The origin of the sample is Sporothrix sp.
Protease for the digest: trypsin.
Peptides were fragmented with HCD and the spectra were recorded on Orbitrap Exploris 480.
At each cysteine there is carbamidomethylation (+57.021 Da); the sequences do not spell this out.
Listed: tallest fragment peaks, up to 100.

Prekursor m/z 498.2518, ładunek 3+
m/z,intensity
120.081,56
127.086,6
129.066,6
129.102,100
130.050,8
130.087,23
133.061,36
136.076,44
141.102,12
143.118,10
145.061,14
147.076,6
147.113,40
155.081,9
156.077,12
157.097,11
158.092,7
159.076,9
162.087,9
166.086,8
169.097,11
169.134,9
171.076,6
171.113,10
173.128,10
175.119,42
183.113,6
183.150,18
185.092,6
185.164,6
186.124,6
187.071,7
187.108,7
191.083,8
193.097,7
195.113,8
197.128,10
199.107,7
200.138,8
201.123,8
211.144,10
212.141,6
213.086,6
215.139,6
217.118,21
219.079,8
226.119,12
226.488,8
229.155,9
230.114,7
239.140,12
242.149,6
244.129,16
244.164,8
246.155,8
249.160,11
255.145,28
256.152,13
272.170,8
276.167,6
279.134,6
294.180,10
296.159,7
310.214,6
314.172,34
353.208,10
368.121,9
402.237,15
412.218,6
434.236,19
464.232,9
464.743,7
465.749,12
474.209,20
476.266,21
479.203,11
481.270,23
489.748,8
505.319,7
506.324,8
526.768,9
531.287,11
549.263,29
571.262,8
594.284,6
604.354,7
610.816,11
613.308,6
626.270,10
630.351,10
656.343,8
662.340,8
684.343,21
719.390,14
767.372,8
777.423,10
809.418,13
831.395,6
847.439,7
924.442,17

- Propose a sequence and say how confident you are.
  {"SGQPAKDFIDSATR": "99%"}

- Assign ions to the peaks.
  175.119 -> y1, 276.167 -> y2, 434.236 -> y4, 549.263 -> y5, 662.340 -> y6, 809.418 -> y7, 924.442 -> y8, 526.768 -> y9^2, 610.816 -> y11^2, 145.061 -> b2, 831.395 -> b8, 158.092 -> y1-NH3, 464.232 -> b9-NH3^2, 412.218 -> int(PAKD), 120.081 -> F immonium

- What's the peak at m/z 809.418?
  m/z 809.418 corresponds to y7, i.e. the last 7 residues (FIDSATR), charge 1+.

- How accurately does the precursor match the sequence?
  m/z calculated: 498.2512. Resulting error: +1.2 ppm.